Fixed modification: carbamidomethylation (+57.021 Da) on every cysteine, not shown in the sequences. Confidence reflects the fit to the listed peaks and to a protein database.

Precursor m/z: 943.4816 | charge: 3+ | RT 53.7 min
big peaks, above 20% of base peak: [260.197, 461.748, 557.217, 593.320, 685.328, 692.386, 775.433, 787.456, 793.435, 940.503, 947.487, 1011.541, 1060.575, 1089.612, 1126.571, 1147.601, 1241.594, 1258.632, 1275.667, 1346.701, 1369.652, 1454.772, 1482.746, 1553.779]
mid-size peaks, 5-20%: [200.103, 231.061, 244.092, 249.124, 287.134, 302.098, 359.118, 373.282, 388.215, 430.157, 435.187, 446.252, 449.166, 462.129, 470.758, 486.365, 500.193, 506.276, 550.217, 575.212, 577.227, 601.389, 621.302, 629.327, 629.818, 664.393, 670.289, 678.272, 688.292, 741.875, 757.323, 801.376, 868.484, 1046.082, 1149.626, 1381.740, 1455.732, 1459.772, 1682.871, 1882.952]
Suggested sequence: RAFAFVTFADDQIAQSLCGEDLIIK [0.99]
Formula: C127H198N32O39S
Calculated monoisotopic mass: 2827.4215 Da
Error: +0.5 ppm
Protein: TAR DNA-binding protein 43 (TARDBP, Q13148)
Protein's organism: Homo sapiens
Stretches of unproven order: R1-A4, G19-E20, I24-K25
Annotation:
260.197 → y2 +IK
373.282 → y3 +I
486.365 → y4 +L
601.389 → y5 +D
787.456 → y7 +GE
947.487 → y8 +C
1060.575 → y9 +L
1147.601 → y10 +S
1275.667 → y11 +Q
1346.701 → y12 +A
1459.772 → y13 +I
446.252 → b4
593.320 → b5 +F
692.386 → b6 +V
793.435 → b7 +T
940.503 → b8 +F
470.758 → b8²⁺
1011.541 → b9 +A
506.276 → b9²⁺
1126.571 → b10 +D
1241.594 → b11 +D
621.302 → b11²⁺
1369.652 → b12 +Q
685.328 → b12²⁺
1482.746 → b13 +I
741.875 → b13²⁺
1553.779 → b14 +A
1258.632 → y11-NH3
629.327 → y11-H2O²⁺
629.818 → y11-NH3²⁺
775.433 → b7-H2O
388.215 → b7-H2O²⁺
461.748 → b8-H2O²⁺
664.393 → a6
200.103 → int(AQ)
231.061 → int(DD)
244.092 → int(DQ)
249.124 → int(TF)
287.134 → int(AQS)
302.098 → int(ADD)
359.118 → int(DDQ)
430.157 → int(ADDQ)
435.187 → int(TFAD)
449.166 → int(FADD)
462.129 → int(CGED)

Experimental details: Species sampled: Homo sapiens. The sample: run type: fraction series; strain: Hep3B; material: cells; health: hepatocellular carcinoma; method: Q Exactive, data-dependent LC-MS/MS; fraction: fraction 14. Note that fragmentation was by HCD.